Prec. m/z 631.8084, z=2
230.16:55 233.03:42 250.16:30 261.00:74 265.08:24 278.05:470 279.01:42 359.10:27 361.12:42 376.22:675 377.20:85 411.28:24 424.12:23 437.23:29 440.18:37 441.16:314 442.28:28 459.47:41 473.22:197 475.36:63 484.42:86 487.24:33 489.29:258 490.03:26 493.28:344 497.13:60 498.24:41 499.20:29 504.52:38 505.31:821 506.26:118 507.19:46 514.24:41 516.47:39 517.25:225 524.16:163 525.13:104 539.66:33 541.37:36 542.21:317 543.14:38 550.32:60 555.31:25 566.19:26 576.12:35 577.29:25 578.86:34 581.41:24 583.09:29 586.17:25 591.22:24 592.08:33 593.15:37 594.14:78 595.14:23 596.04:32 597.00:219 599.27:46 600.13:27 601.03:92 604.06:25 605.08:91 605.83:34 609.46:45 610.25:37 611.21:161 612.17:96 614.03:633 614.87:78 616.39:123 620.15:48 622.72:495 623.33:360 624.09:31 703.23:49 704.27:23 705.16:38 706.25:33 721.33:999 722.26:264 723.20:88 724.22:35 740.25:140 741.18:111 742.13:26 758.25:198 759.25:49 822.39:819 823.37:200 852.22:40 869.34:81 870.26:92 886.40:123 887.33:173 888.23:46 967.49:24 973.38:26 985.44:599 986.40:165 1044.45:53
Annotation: y1 = 376.22; y2 = 505.31; y4 = 721.33; y5 = 822.39; y6 = 985.44; y6^2+ = 493.28; b2 = 278.05; b3 = 441.16; b4 = 542.21; b6 = 758.25; b7 = 887.33; y2-H2O = 487.24; y3-H2O = 616.39; y6-H2O = 967.49; b2-NH3 = 261.00; b3-NH3 = 424.12; b4-H2O = 524.16; b5-H2O = 611.21; b6-H2O = 740.25; b7-H2O = 869.34; b7-NH3 = 870.26; a2 = 250.16; precursor-H2O^2+ = 622.72; y1 13C = 377.20; b3 13C = 442.28; y2 13C = 506.26; b4 13C = 543.14; y4 13C = 722.26; b6 13C = 759.25; y5 13C = 823.37; b7 13C = 888.23; y6 13C = 986.40
Likeliest peptide: YNYTSEEK[TMT6plex] (prob. 99%)
Mods: a TMT 6/10/11-plex tag on K8
Formula: C53[13C]4H84N11[15N]O20
Precursor error: -0.5 ppm
Intensity explained: 63%
Cleavages seen: 5 of 7
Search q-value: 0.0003
Measured neutral mass: 1261.602 Da
Order not shown by the fragments: Y1-N2, S5-E6

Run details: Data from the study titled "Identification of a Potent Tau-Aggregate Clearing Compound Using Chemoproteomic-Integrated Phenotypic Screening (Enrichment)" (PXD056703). The sample under study is from Homo sapiens. Chemoproteomic target identification for a tau-aggregate clearing compound: SH-SY5Y cells were treated with photoaffinity/alkyne probe compounds with or without excess competitor compound, and probe-labelled proteins were enriched and quantified by TMT multiplexing. The study aims to find the protein targets (e.g. ER thioredoxin-domain proteins) that mediate tau aggregate clearance. Live SH-SY5Y cells treated with probe (5 µM) ± competitor (25 µM) 30 min; lysis, CuAAC click to biotin-azide, MeOH/CHCl3 precipitation, reduction/alkylation, streptavidin enrichment, on-bead trypsin digestion, TMT labelling, fractionation; Orbitrap Fusion Lumos. Sample details: strain: SH-SY5Y; material: cell lysate; extract: streptavidin enrichment of probe-labelled proteins. Digestion: trypsin. Instrument: Orbitrap Fusion Lumos; fragmentation: CID. Fragment tolerance: 0.5 m/z.